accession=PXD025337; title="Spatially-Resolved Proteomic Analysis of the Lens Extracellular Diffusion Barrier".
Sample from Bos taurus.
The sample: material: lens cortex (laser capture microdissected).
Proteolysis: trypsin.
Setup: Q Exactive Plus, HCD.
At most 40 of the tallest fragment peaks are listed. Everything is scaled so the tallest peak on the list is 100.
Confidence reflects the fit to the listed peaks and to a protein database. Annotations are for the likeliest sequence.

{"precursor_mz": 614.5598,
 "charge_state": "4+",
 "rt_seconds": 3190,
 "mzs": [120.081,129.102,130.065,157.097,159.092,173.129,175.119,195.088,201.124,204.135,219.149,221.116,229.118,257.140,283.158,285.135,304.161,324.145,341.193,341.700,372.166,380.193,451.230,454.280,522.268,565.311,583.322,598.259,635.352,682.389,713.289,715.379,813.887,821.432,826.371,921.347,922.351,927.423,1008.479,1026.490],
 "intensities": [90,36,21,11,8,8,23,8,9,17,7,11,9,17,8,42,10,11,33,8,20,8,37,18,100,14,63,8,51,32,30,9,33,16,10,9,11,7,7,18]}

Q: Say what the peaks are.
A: 204.135: y2 +GK; 341.193: y3 +H; 454.280: y4 +I; 583.322: y5 +E; 682.389: y6 +V; 341.700: y6++; 715.379: y12++; 285.135: b2 +HF; 372.166: b3 +S; 598.259: b5 +PE; 713.289: b6 +D; 826.371: b7 +L; 927.423: b8 +T; 1026.490: b9 +V; 813.887: b14++; 129.102: y1-H2O; 565.311: y5-H2O; 283.158: y5-H2O++; 1008.479: b9-H2O; 257.140: a2; 173.129: TV-CO internal; 195.088: HG internal; 201.124: TV internal; 229.118: DL internal; 380.193: EIH internal; 120.081: imm. F

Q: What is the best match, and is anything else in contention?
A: HFSPEDLTVKVQ[+0.9840]EDFVEIHGK (0.90)

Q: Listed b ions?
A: b2, b3, b5, b6, b7, b8, b9 and b14.

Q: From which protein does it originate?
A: Alpha-crystallin A chain (CRYAA, P02470), residues 79 to 99.

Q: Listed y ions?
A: y2, y3, y4, y5, y6 and y12.